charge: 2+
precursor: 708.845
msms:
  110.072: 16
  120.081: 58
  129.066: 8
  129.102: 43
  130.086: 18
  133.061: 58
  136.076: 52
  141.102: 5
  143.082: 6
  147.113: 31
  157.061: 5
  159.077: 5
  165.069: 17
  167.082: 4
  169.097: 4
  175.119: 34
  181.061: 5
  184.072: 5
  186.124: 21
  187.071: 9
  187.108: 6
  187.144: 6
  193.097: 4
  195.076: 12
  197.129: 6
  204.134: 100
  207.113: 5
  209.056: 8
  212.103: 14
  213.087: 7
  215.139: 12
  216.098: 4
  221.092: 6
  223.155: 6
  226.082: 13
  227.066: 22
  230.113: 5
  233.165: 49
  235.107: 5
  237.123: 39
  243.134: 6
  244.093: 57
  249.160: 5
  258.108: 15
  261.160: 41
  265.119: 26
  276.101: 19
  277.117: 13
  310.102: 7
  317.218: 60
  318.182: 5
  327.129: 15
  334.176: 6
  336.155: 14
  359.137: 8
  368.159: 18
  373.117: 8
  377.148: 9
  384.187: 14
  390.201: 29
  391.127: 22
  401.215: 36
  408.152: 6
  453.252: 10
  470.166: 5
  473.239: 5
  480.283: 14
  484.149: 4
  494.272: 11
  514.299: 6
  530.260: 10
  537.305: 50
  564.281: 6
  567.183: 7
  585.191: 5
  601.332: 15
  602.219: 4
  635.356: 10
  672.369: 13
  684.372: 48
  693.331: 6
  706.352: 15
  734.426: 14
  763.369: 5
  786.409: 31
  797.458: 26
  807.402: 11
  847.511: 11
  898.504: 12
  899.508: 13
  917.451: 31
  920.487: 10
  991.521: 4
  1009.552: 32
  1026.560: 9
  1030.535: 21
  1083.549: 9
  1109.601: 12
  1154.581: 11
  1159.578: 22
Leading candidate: DQM[+15.9949]QTLFGYLGK, almost certain, 99%
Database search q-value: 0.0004; Measured neutral mass: 1415.675 Da; Order not shown by the fragments: D1-Q2
Assigned peaks: 120.08 = imm(F), 129.10 = y1-18, 130.09 = y1-17, 136.08 = imm(Y), 147.11 = y1, 186.12 = y2-18, 187.11 = y2-17, 204.13 = y2, 216.10 = a2, 226.08 = b2-18, 227.07 = b2-17, 244.09 = b2, 317.22 = y3, 318.18 = int(LFG), 327.13 = b3-64, 334.18 = y6-17^2+, 359.14 = int(M[+15.9949]QT-18), 368.16 = int(FGY), 373.12 = b3-18, 377.15 = int(M[+15.9949]QT), 391.13 = b3, 480.28 = y4, 537.31 = y5, 602.22 = b5-18, 684.37 = y6, 797.46 = y7, 898.50 = y8, 899.51 = y8 13C, 1026.56 = y9, 1109.60 = y10-64

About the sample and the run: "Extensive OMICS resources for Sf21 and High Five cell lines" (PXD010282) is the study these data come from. Species listed for the study: Spodoptera frugiperda and Trichoplusia ni. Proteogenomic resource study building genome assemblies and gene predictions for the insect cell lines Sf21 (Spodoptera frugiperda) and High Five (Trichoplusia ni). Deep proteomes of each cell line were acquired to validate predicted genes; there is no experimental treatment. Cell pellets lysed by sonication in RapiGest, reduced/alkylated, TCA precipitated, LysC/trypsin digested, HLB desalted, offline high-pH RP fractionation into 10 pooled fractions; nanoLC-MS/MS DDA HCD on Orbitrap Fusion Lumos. Protease used: trypsin. Charge deconvolution was applied to those fragments whose charge was readable.